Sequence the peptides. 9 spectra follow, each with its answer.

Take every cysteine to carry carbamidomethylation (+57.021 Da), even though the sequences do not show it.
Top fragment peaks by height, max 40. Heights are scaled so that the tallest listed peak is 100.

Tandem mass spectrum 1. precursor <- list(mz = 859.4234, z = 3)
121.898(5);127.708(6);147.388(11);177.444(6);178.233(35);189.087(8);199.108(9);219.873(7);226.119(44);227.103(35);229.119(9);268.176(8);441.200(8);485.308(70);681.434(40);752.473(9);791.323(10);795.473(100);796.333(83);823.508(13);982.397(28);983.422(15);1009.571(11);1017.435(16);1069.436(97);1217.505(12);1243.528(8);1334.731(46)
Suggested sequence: ASKDEEMPEPQPEVDAAAPVPQIK - 0.90
PTMs: none; Formula: C111H178N28O40S; Bonds covered: 8 of 23; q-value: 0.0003; Protein match: Uncharacterized protein LOC113504141 (LOC113504141, A0A7E5WN33); Species: Trichoplusia ni
Assignments: 485.31 is y4; 1334.73 is y13; 681.43 is y6; 1017.44 is b9; 823.51 is y8; 1009.57 is y10; 791.32 is b7; 752.47 is y7; 441.20 is int PEVD

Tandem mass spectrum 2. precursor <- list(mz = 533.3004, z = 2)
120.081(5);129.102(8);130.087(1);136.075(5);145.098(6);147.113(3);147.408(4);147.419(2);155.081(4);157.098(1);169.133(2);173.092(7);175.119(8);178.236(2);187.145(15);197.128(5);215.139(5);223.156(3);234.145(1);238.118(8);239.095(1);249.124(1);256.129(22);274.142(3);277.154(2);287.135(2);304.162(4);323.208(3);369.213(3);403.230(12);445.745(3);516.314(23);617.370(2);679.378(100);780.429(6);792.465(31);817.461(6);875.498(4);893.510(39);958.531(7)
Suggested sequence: ATTIYLVER - 0.99
PTMs: none; Formula: C48H80N12O15; Bonds covered: 7 of 8; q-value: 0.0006
Assignments: 679.38 is y5; 893.51 is y7; 792.47 is y6; 516.31 is y4; 256.13 is b3-H2O; 187.15 is int TI-CO; 403.23 is y3; 175.12 is y1; 173.09 is b2; 145.10 is a2; 215.14 is int TI; 136.08 is imm. Y; 197.13 is int TI-H2O; 304.16 is y2; 875.50 is y7-H2O; 155.08 is b2-H2O; 369.21 is b4-H2O; 274.14 is b3; 277.15 is int IY; 287.14 is y2-NH3

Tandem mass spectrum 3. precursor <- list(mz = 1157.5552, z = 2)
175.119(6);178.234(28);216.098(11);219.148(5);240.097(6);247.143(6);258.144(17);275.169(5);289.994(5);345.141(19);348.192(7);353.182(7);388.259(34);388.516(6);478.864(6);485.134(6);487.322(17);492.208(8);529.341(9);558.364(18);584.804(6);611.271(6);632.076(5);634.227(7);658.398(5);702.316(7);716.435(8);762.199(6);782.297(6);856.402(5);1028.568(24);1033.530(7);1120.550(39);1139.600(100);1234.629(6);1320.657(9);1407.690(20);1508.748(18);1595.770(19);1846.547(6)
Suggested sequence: VFTNEQSTSSLSSDDSAAVLQK - 0.99
PTMs: none; Formula: C96H156N26O40; Bonds covered: 13 of 21; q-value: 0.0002
Assignments: 1120.55 is y11; 388.26 is y3; 1407.69 is y14; 345.14 is int TNE; 1595.77 is y16; 558.36 is y5; 1508.75 is y15; 487.32 is y4; 258.14 is y2-NH3; 216.10 is int TN; 1320.66 is y13; 492.21 is int FTNE; 716.44 is y7; 1033.53 is y10; 348.19 is b3; 702.32 is b6-NH3; 247.14 is b2; 275.17 is y2; 219.15 is a2

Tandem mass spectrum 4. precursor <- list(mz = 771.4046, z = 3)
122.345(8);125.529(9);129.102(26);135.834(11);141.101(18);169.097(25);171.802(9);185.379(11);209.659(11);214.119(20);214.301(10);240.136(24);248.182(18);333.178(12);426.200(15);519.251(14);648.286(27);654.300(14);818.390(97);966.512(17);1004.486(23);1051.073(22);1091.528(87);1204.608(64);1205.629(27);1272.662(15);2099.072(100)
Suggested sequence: VNPAAADVEKILSSVGIEADGEK - 0.90
PTMs: none; Formula: C99H166N26O37; Bonds covered: 7 of 22; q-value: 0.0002; Protein match: Large ribosomal subunit protein P2 (LOC113502816, A0A7E5WJL7); Species: Trichoplusia ni
Assignments: 818.39 is y8; 1091.53 is y11; 1204.61 is y12; 648.29 is y6; 129.10 is y1-H2O; 169.10 is int PA; 240.14 is int PAA; 1004.49 is y10; 214.12 is b2; 141.10 is int PA-CO; 426.20 is int PAAAD; 333.18 is y3

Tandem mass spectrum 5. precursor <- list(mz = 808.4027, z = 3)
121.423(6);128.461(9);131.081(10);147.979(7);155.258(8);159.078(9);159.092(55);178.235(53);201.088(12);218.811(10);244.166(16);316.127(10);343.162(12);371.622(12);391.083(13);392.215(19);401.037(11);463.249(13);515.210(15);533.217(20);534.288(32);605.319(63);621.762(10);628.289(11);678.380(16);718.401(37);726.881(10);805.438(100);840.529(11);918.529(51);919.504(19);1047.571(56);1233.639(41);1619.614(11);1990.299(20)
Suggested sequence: SASDTAITTAAEAWELSLAAASASK - 0.90
PTMs: none; Formula: C103H167N27O40; Bonds covered: 11 of 24; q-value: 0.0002
Assignments: 805.44 is y9; 605.32 is y7; 1047.57 is y11; 159.09 is imm. W; 918.53 is y10; 1233.64 is y12; 718.40 is y8; 534.29 is y6; 533.22 is b6; 392.22 is y4; 515.21 is b6-H2O; 463.25 is y5; 343.16 is int AAEA; 201.09 is int AE; 628.29 is b7-H2O; 316.13 is int WE; 131.08 is a2; 159.08 is b2

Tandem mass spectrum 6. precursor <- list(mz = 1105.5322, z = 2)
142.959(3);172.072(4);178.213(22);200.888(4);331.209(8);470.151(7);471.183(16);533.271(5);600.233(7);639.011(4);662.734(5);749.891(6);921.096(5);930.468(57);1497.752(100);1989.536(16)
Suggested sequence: [+42.0106]-AEGNGEIPIEEVPGKDSDVGR - 0.90
PTMs: acetylation on the N-terminus; Formula: C92H148N26O37; Bonds covered: 6 of 20; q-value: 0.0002
Assignments: 1497.75 is y14; 930.47 is y9; 471.18 is b5; 331.21 is y3; 600.23 is b6; 533.27 is y5; 172.07 is int GN

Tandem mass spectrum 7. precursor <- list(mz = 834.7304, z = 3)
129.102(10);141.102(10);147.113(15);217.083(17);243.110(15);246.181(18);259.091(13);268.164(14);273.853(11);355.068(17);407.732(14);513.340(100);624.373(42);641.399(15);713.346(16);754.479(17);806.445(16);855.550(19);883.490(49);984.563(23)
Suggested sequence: IVNQEESDEESEEETIQPAVVK - 0.90
PTMs: none; Formula: C104H168N26O45; Bonds covered: 7 of 21; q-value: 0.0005; Protein match: Nucleolar protein 16 (LOC113498348, A0A7E5W0M4); Species: Trichoplusia ni
Assignments: 513.34 is y5; 624.37 is y6-NH3; 984.56 is y9; 246.18 is y2; 754.48 is y7; 217.08 is int ES; 713.35 is b6; 147.11 is y1; 641.40 is y6; 243.11 is int NQ; 268.16 is int PAV; 259.09 is int EE; 129.10 is y1-H2O

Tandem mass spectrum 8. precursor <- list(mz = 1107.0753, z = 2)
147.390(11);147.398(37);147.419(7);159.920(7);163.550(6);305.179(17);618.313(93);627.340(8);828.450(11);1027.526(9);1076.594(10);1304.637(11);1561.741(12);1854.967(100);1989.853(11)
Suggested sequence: KETPPVSGISFQNPLPTDGTK - 0.90
PTMs: none; Formula: C98H157N25O33; Bonds covered: 3 of 20; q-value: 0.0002; Protein match: Nuclear pore complex protein Nup153 (LOC113506133, A0A7E5WVF1); Species: Trichoplusia ni
Assignments: 1854.97 is y18; 618.31 is y6; 828.45 is y8

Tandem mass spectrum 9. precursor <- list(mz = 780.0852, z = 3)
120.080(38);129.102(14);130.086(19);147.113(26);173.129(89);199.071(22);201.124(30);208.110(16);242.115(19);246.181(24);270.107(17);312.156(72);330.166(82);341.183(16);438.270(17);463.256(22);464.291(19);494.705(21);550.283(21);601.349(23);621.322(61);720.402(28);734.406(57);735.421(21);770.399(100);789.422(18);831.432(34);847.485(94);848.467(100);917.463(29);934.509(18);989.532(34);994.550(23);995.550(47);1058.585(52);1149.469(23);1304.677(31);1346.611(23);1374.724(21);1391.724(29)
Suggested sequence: [+42.0106]-SSLQPIHALSLDSVQQQAFVK - 0.90
PTMs: acetylation on the N-terminus; Formula: C104H168N28O33; Bonds covered: 9 of 20; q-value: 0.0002
Assignments: 848.47 is y7; 330.17 is b3; 312.16 is b3-H2O; 120.08 is imm. F; 831.43 is y7-NH3; 989.53 is b9; 1304.68 is b12; 1391.72 is b13; 720.40 is y6; 147.11 is y1; 246.18 is y2; 199.07 is b2-H2O; 464.29 is y4; 130.09 is y1-NH3; 129.10 is y1-H2O

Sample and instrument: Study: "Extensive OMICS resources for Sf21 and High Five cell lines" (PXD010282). The study's record names Spodoptera frugiperda and Trichoplusia ni. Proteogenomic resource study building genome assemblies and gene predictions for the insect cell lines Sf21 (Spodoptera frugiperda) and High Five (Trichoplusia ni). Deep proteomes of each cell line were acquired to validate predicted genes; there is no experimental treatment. Proteolysis was carried out with trypsin. Where isotope peaks gave a fragment's charge, it was converted to its singly charged m/z.